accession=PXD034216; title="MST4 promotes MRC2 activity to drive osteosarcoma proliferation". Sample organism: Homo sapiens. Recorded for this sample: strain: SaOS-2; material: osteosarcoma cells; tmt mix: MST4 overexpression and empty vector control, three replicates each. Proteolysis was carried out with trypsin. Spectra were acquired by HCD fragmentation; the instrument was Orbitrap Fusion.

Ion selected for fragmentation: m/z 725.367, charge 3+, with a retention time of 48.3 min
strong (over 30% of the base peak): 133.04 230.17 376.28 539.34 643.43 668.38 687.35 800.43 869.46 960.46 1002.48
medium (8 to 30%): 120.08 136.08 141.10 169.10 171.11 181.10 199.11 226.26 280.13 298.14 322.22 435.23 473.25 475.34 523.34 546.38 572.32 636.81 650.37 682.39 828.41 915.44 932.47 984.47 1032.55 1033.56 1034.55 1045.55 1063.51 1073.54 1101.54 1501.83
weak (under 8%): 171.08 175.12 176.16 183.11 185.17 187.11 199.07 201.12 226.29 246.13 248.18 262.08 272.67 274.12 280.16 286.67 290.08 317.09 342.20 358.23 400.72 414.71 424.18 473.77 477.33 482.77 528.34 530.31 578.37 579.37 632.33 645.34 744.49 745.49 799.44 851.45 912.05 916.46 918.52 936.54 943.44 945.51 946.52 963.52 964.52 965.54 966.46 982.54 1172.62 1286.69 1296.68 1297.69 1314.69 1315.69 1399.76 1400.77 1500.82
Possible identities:
1) (+229.16)-QDVDLC(+57.02)LVSSC(+57.02)EYK(+229.16): 99%
Modified residues: a TMT 6/10/11-plex tag on the N-terminus, carbamidomethylation on C6, carbamidomethylation on C11 and a TMT 6/10/11-plex tag on K14
Calculated monoisotopic mass: 2173.0801 Da
Intensity explained: 58%
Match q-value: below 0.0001
From protein: Microtubule-associated protein 1B (MAP1B, P46821)
Species: Homo sapiens
Order not shown by the fragments: none
Assignments: 133.04 [immonium C(cam)]; 136.08 [immonium Y]; 169.10 [VS-H2O internal]; 187.11 [VS internal]; 230.17 [intact tag]; 246.13 [LC(+57.02)-CO internal]; 262.08 [C(+57.02)E-CO internal]; 274.12 [LC(+57.02) internal]; 290.08 [C(+57.02)E internal]; 358.23 [b1]; 376.28 [y1]; 414.71 [y4^2]; 473.25 [b2]; 539.34 [y2]; 572.32 [b3]; 650.37 [y3-H2O]; 668.38 [y3]; 687.35 [b4]; 800.43 [b5]; 828.41 [y4]; 915.44 [y5]; 932.47 [a6]; 943.44 [b6-NH3]; 960.46 [b6]; 984.47 [y6-H2O]; 1002.48 [y6]; 1045.55 [a7]; 1073.54 [b7]; 1101.54 [y7]; 1172.62 [b8]